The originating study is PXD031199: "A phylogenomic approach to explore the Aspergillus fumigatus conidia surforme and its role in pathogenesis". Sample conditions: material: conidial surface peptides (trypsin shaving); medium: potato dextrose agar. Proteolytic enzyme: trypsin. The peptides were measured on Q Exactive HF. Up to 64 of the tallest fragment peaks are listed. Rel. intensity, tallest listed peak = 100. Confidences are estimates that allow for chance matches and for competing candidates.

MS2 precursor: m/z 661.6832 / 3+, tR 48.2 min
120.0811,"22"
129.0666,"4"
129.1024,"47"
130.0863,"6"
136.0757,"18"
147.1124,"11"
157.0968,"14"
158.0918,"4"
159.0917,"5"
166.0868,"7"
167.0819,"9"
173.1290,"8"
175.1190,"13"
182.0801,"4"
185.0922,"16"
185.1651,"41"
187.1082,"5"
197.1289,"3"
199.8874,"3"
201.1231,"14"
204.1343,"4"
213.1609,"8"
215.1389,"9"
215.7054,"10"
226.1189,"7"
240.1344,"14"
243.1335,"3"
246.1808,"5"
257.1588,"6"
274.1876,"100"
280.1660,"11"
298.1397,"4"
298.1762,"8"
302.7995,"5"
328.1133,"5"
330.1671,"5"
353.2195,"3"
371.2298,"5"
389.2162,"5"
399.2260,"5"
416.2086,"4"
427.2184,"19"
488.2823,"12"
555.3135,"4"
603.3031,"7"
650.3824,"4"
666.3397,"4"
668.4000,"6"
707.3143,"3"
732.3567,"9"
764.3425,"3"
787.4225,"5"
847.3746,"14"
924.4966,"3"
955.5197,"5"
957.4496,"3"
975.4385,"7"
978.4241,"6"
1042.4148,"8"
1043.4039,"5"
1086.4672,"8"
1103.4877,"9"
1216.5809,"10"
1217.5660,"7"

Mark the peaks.
175.1190 -> y1; 274.1876 -> y2; 389.2162 -> y3; 488.2823 -> y4; 603.3031 -> y5; 732.3567 -> y6; 847.3746 -> y7; 975.4385 -> y8; 1103.4877 -> y9; 1216.5809 -> y10; 213.1609 -> b2; 158.0918 -> y1-17; 257.1588 -> y2-17; 1086.4672 -> y9-17; 185.1651 -> a2; 280.1660 -> internal PSL-18; 298.1762 -> internal PSL; 330.1671 -> internal SLE; 353.2195 -> internal LEK-18; 371.2298 -> internal LEK; 427.2184 -> internal PSLE; 555.3135 -> internal PSLEK; 668.4000 -> internal PSLEKL

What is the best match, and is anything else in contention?
* IVPSLEKLQQDEDVDVR, confident, 99%

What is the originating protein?
Protein phosphatase PP2A regulatory subunit A (ALT_8553, A0AAN5YWY3, Aspergillus lentulus), residues 582 to 598.

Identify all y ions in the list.
y1, y2, y3, y4, y5, y6, y7, y8, y9 and y10.

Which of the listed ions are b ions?
b2.